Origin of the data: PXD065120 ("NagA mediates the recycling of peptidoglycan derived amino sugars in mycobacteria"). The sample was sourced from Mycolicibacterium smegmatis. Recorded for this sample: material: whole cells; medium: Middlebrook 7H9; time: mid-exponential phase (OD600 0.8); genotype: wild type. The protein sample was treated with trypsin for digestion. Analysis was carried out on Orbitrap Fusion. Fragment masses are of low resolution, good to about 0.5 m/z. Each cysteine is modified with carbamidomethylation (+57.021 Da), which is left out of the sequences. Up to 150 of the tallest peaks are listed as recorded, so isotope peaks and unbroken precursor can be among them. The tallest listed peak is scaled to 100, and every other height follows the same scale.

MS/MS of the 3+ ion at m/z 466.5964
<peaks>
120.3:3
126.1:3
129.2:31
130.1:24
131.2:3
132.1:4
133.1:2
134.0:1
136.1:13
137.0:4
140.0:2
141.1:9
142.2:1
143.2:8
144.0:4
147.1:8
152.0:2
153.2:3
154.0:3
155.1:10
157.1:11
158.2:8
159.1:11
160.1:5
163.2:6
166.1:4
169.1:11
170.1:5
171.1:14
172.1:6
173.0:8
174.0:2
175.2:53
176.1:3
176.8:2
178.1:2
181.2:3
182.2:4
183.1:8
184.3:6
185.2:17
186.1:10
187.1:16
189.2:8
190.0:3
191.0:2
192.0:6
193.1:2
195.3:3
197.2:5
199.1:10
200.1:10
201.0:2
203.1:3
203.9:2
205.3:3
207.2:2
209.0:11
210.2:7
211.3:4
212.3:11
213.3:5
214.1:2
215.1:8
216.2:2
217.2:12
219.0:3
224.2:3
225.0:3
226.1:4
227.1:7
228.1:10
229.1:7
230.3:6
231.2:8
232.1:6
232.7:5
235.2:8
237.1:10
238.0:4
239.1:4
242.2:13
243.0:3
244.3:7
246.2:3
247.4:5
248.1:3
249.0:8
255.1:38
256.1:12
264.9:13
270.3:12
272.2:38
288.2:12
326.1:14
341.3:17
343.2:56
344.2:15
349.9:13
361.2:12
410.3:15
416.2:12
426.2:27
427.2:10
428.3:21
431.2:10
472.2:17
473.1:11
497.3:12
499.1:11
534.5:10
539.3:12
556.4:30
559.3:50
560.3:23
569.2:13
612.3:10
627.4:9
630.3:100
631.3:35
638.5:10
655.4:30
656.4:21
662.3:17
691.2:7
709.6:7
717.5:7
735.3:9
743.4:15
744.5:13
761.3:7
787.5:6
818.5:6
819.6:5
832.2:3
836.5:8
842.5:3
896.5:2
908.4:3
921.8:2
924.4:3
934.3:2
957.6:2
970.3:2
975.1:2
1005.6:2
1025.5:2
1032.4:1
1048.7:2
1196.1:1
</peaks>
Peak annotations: 175.2 [y(1)] | 272.2 [y(2)] | 343.2 [y(3)] | 472.2 [y(4)] | 559.3 [y(5)] | 630.3 [y(6)] | 743.4 [y(7)] | 842.5 [y(8)] | 187.1 [b(2)] | 428.3 [b(4)] | 556.4 [b(5)] | 655.4 [b(6)] | 157.1 [y(1)-H2O] | 255.1 [y(2)-NH3] | 169.1 [b(2)-H2O] | 410.3 [b(4)-H2O] | 539.3 [b(5)-NH3] | 159.1 [a(2)] | 612.3 [b(12)++ or y(6)-H2O] | 560.3 [y(5) isotope] | 631.3 [y(6) isotope]
Best hit: ADKLQVLASEAPR (confidence 99%)
Modified residues: none | Formula: C60H104N18O20 | Mass error: -0.0 ppm | Explained intensity: 40% | Source protein: Amino acid-binding ACT (MSMEI_2303, I7FJ13) | Observed mass: 1396.767 Da | Residues whose order the peaks leave open: A1-D2, K3-L4